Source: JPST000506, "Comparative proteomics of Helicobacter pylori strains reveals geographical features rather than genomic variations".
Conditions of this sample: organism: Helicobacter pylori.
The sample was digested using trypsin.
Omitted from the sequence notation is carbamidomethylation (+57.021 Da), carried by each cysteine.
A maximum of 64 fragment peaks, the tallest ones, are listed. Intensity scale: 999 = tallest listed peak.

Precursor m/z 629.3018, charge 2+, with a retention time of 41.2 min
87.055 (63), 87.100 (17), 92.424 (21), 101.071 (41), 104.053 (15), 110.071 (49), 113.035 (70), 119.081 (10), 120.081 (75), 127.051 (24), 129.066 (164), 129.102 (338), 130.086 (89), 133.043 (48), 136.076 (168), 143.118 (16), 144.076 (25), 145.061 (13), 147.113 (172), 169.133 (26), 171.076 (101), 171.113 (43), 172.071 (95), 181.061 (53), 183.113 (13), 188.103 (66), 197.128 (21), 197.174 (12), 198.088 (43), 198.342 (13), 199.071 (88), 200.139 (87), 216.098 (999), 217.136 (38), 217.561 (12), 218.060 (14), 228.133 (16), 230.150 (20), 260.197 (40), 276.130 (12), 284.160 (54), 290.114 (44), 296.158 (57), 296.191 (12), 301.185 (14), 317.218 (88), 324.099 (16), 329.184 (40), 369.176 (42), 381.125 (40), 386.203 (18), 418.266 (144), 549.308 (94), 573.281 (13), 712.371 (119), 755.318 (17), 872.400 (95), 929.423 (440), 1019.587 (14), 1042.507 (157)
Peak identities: 147.113 [y1 +K]; 260.197 [y2 +I]; 317.218 [y3 +G]; 418.266 [y4 +T]; 549.308 [y5 +M]; 712.371 [y6 +Y]; 872.400 [y7 +C]; 929.423 [y8 +G]; 1042.507 [y9 +I]; 216.098 [b2 +TN]; 329.184 [b3 +I]; 386.203 [b4 +G]; 129.102 [y1-H2O]; 130.086 [y1-NH3]; 198.088 [b2-H2O]; 199.071 [b2-NH3]; 369.176 [b4-NH3]; 188.103 [a2]; 301.185 [a3]; 143.118 [int. IG-CO]; 171.113 [int. IG]; 200.139 [int. NI-CO]; 218.060 [int. GC]; 228.133 [int. NI]; 324.099 [int. CY]; 381.125 [int. GCY]; 87.055 [imm N]; 104.053 [imm M]; 133.043 [imm C(cam)]; 136.076 [imm Y]
Match: TNIGCYMTGIK - 99%
Mods: only the fixed ones
Elemental formula: C53H88N14O17S2
Error: -0.2 ppm
Precursor neutral mass: 1256.589 Da
Residues whose order the peaks leave open: T1-N2